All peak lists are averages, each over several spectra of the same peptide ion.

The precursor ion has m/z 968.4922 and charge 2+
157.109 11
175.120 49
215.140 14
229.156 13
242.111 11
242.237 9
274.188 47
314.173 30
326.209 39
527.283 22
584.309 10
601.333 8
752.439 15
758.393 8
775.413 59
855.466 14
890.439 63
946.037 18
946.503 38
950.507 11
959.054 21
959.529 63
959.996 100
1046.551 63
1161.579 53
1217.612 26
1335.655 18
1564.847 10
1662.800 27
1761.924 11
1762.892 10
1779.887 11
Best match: RNIYIDDSSGLTPTEVR (confidence 0.90)
Calculated monoisotopic mass: 1934.9698 Da | Share of listed intensity explained: 50% | Backbone bonds with an ion: 6 of 16 | Protein match: Replicative DNA helicase DnaB (dnaB, P0ACB0) | Residues: 308-324 | Order taken from the database: N2-D6, S8-T12, P13-E15
Assignments: y1 (175.120), y2 (274.188), y5 (601.333), y10 (1046.551), y11 (1161.579), y16 (1779.887), b6 (775.413), b7 (890.439), b12 (1335.655), b15 (1662.800), y1-H2O (157.109), y5-NH3 (584.309), y8-NH3 (855.466), b6-NH3 (758.393), internal LT (215.140)

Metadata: Sample species: Escherichia coli. Acquired with HCD fragmentation.